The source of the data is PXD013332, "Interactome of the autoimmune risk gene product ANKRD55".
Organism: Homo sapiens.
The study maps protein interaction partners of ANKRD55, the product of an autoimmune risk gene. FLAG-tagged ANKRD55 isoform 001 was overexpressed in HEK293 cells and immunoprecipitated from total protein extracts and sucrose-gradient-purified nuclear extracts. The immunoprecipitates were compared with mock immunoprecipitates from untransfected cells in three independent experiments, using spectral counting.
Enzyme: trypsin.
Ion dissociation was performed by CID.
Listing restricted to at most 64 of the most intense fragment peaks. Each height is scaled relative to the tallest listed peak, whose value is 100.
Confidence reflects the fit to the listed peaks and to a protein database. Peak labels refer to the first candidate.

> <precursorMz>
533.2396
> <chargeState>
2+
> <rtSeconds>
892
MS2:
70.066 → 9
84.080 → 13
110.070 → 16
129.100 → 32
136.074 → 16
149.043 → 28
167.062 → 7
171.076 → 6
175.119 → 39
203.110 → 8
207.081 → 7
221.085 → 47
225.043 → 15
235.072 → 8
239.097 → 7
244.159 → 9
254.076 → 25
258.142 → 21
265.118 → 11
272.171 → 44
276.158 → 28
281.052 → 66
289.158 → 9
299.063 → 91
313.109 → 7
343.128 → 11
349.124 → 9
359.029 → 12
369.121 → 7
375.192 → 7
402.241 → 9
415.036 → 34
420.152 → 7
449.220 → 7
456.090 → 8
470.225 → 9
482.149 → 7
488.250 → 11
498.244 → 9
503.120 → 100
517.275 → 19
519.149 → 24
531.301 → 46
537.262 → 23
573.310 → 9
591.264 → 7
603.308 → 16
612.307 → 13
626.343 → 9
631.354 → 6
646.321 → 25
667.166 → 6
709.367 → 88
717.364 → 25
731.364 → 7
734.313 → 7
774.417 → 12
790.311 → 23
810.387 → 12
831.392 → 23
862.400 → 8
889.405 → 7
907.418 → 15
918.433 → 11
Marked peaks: 175.119 (y1 +R), 289.158 (y2 +N), 402.241 (y3 +L), 517.275 (y4 +D), 646.321 (y5 +E), 717.364 (y6 +A), 831.392 (y7 +N), 918.433 (y8 +S), 235.072 (b2 +M(ox)S), 349.124 (b3 +N), 420.152 (b4 +A), 171.076 (b2-CH4SO), 207.081 (a2)
Call: M(ox)SNAEDLNR
Estimated confidence: 99%
Also possible: nothing close
Elemental formula: C40H68N14O18S
Calculated monoisotopic mass: 1064.4557 Da
Error: +8.4 ppm
Explained intensity: 16%
Taxon: Homo sapiens
Measured neutral mass: 1064.465 Da